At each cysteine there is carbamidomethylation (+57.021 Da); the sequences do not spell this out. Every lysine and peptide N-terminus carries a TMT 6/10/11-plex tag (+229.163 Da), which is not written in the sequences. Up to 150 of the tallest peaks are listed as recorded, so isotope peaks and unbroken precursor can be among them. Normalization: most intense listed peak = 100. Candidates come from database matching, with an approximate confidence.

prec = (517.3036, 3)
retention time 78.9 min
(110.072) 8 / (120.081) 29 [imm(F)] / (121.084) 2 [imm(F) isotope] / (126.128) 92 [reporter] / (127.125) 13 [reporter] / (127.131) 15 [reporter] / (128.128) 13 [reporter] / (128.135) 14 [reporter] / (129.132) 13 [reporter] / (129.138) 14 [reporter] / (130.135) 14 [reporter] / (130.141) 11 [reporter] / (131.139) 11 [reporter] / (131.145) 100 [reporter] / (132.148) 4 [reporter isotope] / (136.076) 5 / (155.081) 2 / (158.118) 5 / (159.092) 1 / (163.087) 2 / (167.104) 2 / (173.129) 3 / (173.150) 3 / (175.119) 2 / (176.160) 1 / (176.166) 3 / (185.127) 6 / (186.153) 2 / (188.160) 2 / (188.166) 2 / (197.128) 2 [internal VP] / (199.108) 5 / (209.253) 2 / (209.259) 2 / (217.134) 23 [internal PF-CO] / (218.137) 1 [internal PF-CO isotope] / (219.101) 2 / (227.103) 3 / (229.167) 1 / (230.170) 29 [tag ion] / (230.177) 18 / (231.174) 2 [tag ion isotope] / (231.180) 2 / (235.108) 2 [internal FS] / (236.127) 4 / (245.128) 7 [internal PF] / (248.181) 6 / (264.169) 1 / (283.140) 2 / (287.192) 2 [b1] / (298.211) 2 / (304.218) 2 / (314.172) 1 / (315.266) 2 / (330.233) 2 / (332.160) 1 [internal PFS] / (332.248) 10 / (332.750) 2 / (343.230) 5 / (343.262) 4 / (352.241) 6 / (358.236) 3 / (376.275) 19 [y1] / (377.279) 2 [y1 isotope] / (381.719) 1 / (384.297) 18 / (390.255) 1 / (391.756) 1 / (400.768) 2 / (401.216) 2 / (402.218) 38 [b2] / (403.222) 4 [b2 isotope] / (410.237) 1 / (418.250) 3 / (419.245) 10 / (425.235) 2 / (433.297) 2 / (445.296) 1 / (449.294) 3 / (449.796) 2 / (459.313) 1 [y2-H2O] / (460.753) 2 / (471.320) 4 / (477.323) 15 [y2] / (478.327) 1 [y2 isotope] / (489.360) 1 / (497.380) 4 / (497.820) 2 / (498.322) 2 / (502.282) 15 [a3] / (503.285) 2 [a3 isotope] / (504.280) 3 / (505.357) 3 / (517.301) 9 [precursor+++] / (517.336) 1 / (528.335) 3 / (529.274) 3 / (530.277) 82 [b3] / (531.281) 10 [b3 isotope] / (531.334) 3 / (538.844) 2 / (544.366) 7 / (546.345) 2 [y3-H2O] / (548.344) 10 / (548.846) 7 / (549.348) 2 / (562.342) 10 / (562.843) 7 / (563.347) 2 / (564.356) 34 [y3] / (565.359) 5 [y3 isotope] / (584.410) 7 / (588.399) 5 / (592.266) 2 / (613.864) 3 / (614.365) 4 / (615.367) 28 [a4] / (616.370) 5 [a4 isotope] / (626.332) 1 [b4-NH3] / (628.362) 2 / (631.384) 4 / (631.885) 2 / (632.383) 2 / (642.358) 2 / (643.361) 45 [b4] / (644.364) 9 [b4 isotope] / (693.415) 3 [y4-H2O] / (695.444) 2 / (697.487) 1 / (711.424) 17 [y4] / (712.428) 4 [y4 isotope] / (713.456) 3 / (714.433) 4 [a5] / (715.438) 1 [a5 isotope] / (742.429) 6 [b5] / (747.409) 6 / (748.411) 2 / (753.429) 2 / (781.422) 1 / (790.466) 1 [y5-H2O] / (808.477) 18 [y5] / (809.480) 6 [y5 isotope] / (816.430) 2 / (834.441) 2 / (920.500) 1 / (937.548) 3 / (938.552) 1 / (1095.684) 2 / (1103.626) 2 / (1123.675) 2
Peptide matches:
  GDQLVPFSTK | 99%
Chemical formula: C65[13C]8H118N14[15N]2O20
Precursor mass error: -1.8 ppm
Intensity explained: 71%
Backbone bonds with an ion: 9 of 9
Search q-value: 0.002

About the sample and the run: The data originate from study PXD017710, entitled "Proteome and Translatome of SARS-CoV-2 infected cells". Material from Homo sapiens was analysed. Experimental condition: run type: fraction series; material: cells; fraction: 5. Proteins were subjected to digestion with trypsin. Spectra were acquired by HCD fragmentation; the instrument was Q Exactive HF.